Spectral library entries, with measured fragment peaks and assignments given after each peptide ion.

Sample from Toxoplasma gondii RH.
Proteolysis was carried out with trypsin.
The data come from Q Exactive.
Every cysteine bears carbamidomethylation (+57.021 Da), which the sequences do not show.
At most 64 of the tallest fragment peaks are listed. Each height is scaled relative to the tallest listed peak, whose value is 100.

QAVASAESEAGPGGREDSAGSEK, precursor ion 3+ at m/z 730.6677
> 101.071/3 = a1
> 129.102/3 = y1-H2O
> 130.086/1 = y1-NH3
> 147.113/4 = y1
> 154.098/3
> 155.081/5 = int GP
> 159.076/2 = int AS
> 171.113/2 = int AV
> 172.108/8 = a2
> 182.093/8 = b2-H2O
> 183.076/2 = b2-NH3
> 200.103/12 = b2
> 240.135/1
> 254.150/4
> 281.161/5 = b3-H2O
> 282.145/15 = b3-NH3
> 288.119/1 = int SAE
> 299.171/11 = b3
> 325.187/2
> 352.198/2 = b4-H2O
> 353.181/6 = b4-NH3
> 420.208/2 = y4
> 422.202/3
> 440.214/3 = b5-NH3
> 493.240/3
> 578.278/5 = y6
> 595.271/3 = y12²⁺
> 623.786/10 = y13²⁺
> 659.303/12 = y14²⁺
> 718.662/6
> 723.828/4 = y15²⁺
> 724.663/100 = prec-H2O³⁺
> 758.332/1 = y16-H2O²⁺
> 767.341/24 = y16²⁺
> 797.855/1 = b17-H2O²⁺
> 822.849/4 = y17-H2O²⁺
> 831.861/24 = y17²⁺
> 858.378/2 = y18-H2O²⁺
> 867.380/24 = y18²⁺
> 901.891/5 = y19-H2O²⁺
> 910.895/38 = y19²⁺
> 937.406/5 = y20-H2O²⁺
> 946.414/45 = y20²⁺
> 986.941/2 = y21-H2O²⁺
> 995.949/31 = y21²⁺
> 1013.434/3 = b22-H2O²⁺
> 1031.466/4 = y22²⁺
> 1189.537/2 = y12
> 1246.543/4
> 1317.588/2 = y14
Reliability: 99%

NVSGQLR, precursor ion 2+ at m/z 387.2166
> 101.071/2 = Q immonium
> 110.071/1
> 112.087/1 = R-NH3 immonium
> 127.087/7
> 129.102/5
> 141.102/12
> 147.113/1
> 158.092/2 = y1-NH3
> 169.097/15
> 175.119/10 = y1
> 186.124/72 = a2
> 197.092/2 = b2-NH3
> 214.118/12 = b2
> 254.113/2
> 267.097/3
> 268.165/1
> 271.176/3 = y2-NH3
> 273.119/4 = int SGQ
> 288.203/3 = y2
> 335.187/4
> 361.184/1
> 370.190/5
> 399.235/1 = y3-NH3
> 416.257/1 = y3
> 473.282/14 = y4
> 513.341/2
> 542.304/2 = y5-H2O
> 543.289/3 = y5-NH3
> 560.315/100 = y5
> 570.298/1
> 659.383/3 = y6
> 669.367/15
Reliability: 99%

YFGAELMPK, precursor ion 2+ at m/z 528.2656
> 120.081/43 = F immonium
> 129.066/6 = int GA
> 129.102/8 = y1-H2O
> 136.076/100 = Y immonium
> 147.113/3 = y1
> 155.081/2
> 174.159/3
> 205.097/3 = int FG
> 226.154/6 = y2-H2O
> 244.165/43 = y2
> 258.108/9 = int GAE
> 283.144/63 = a2
> 311.138/7 = b2
> 371.193/12 = int GAEL
> 375.206/10 = y3
> 502.234/3
> 745.391/44 = y7
> 892.450/9 = y8
Reliability: 99%

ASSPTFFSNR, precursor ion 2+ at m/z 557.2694
> 110.071/11
> 113.071/3
> 120.081/16 = F immonium
> 129.102/9
> 131.081/12 = a2
> 136.075/3
> 141.066/14 = b2-H2O
> 143.118/9
> 157.097/16 = int SP-CO
> 157.133/7
> 159.077/11 = b2
> 171.112/23 = int PT-CO
> 175.119/14 = y1
> 181.097/10 = int PT-H2O
> 183.077/7
> 185.092/17 = int SP
> 185.129/3
> 199.108/25 = int PT
> 221.129/8 = int TF-CO
> 224.102/3
> 228.098/37 = b3-H2O
> 231.113/3 = int TF-H2O
> 244.166/3
> 249.124/4 = int TF
> 268.129/17 = int SPT-H2O
> 286.139/6 = int SPT
> 289.161/3 = y2
> 328.165/8
> 359.169/3 = y3-NH3
> 376.193/38 = y3
> 377.190/14 = y6-H2O²⁺
> 415.199/4
> 421.722/4
> 425.711/7 = y7-H2O²⁺
> 433.207/3 = int SPTF
> 434.719/98 = y7²⁺
> 460.228/4
> 469.229/81 = y8-H2O²⁺
> 478.232/15 = y8²⁺
> 506.235/3 = y4-NH3
> 523.262/85 = y4
> 632.295/8
> 670.329/100 = y5
> 753.364/8 = y6-H2O
> 771.378/75 = y6
> 781.361/22
> 850.411/9
> 868.429/92 = y7
> 955.465/20 = y8
Reliability: 99%

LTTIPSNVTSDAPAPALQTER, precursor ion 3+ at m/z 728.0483
> 129.102/6
> 136.076/5
> 141.102/17 = int AP-CO
> 143.118/8
> 147.113/5
> 159.092/15
> 169.097/28 = int AP
> 170.060/5
> 174.160/4
> 175.119/7 = y1
> 187.144/11 = a2
> 197.128/6 = b2-H2O
> 210.025/14
> 211.009/17
> 215.139/11 = b2
> 280.165/15
> 286.103/3 = int TSD-H2O
> 298.176/37 = b3-H2O
> 299.135/8 = int PSN
> 304.114/4 = int TSD
> 316.187/9 = b3
> 365.253/4
> 370.209/5
> 383.265/5
> 398.203/9 = int PSNV
> 399.213/6 = y7-NH3²⁺
> 401.277/7 = a4
> 405.209/5 = y3
> 407.724/72 = y7²⁺
> 411.260/15 = b4-H2O
> 429.272/8 = b4
> 443.243/4 = y8²⁺
> 481.240/5
> 491.769/18 = y9²⁺
> 499.253/6 = int PSNVT
> 533.268/9 = y4
> 549.301/4
> 646.351/15 = y5
> 680.354/3
> 683.296/7
> 684.290/4
> 701.308/23
> 717.389/9 = y6
> 755.324/3
> 772.347/11
> 797.412/3 = y7-NH3
> 808.448/4 = b8-H2O
> 814.440/100 = y7
> 877.441/6 = y17²⁺
> 885.475/14 = y8
> 886.458/4
> 917.441/4
> 940.432/5
> 948.439/3
> 982.531/71 = y9
> 1005.963/4
> 1033.556/4
> 1053.570/6 = y10
> 1129.568/5 = b11
> 1168.588/3 = y11
> 1182.593/6 = b12-H2O
> 1255.634/6 = y12
> 1356.682/5 = y13
> 1357.659/4
Reliability: 99%